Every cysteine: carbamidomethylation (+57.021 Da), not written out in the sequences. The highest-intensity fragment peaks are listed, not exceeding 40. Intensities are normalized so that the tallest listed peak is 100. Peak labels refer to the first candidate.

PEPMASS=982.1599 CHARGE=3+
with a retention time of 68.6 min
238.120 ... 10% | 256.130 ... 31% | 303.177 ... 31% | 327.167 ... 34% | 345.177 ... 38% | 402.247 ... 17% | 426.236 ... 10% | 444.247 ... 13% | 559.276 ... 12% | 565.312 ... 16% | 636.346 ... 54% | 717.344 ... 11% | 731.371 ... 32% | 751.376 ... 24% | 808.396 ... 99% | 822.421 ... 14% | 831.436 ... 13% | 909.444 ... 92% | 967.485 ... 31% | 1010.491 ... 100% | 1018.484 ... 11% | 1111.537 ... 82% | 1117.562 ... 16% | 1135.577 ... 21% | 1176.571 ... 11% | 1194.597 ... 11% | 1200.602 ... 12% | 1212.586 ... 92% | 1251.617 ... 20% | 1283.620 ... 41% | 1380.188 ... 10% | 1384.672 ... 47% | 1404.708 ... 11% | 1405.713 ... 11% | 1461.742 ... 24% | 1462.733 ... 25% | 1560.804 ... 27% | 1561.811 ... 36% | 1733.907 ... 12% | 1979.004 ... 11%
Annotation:
m/z 256.130: b3-H2O
m/z 303.177: y3
m/z 327.167: b4-H2O
m/z 345.177: b4
m/z 402.247: y4
m/z 426.236: b5-H2O
m/z 444.247: b5
m/z 559.276: b6
m/z 565.312: y5
m/z 636.346: y6
m/z 717.344: b8
m/z 731.371: b16++
m/z 751.376: y7
m/z 808.396: y8
m/z 822.421: b18-H2O++
m/z 831.436: b18++
m/z 909.444: y9
m/z 967.485: b10
m/z 1010.491: y10
m/z 1111.537: y11
m/z 1117.562: b12-H2O
m/z 1135.577: b12
m/z 1212.586: y12
m/z 1283.620: y13
m/z 1384.672: y14
m/z 1404.708: b15
m/z 1405.713: b15 isotope
m/z 1461.742: b16
m/z 1462.733: b16 isotope
m/z 1560.804: b17
m/z 1561.811: b17 isotope
Matches: {"VSSAVDSAIHPAPTAGVTATTTTGDAYVGAR": 0.99}
Chemical formula: C125H202N36O46 | Mass error: +0.2 ppm | Matched intensity: 91% | Cleavages seen: 20 of 30 | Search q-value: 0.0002 | Taxon: Ramazzottius varieornatus

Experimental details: Species listed for the study: Ramazzottius varieornatus and Hypsibius exemplaris. Experimental condition: material: storage cells; treatment: starved 48 h. Proteins were digested with trypsin. The instrument was Orbitrap Exploris 480, and the fragmentation method was HCD.